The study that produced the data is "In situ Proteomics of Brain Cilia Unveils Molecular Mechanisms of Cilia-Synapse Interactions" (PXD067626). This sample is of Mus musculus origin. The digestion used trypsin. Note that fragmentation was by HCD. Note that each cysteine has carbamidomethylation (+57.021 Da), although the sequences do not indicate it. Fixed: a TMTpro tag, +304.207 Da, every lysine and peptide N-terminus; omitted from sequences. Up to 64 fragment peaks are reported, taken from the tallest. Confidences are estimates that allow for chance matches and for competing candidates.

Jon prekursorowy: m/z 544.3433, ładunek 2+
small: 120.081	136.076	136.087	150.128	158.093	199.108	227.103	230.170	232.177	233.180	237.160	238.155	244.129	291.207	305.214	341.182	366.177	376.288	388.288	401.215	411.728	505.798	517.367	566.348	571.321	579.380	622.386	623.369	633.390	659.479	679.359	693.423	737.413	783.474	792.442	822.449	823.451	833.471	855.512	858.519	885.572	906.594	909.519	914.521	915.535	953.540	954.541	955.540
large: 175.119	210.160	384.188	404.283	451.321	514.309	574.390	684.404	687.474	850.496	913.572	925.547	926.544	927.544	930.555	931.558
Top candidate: VLGIPER
Estimated confidence: high, 90%
Mods: only the fixed ones | Elemental formula: C43[13C]7H87N11[15N]2O13 | Precursor error: -0.1 ppm | Share of listed intensity explained: 28% | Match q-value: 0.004 | From protein: X-linked retinitis pigmentosa GTPase regulator (Rpgr, Q9R0X5) | Taxon: Mus musculus | Stretches of unproven order: P5-E6
Ions assigned:
158.093 → y1-NH3
175.119 → y1
305.214 → cleaved tag
376.288 → a1
384.188 → y3-NH3
401.215 → y3
404.283 → b1
517.367 → b2
571.321 → y5
574.390 → b3
659.479 → a4
684.404 → y6
687.474 → b4
885.572 → a6
913.572 → b6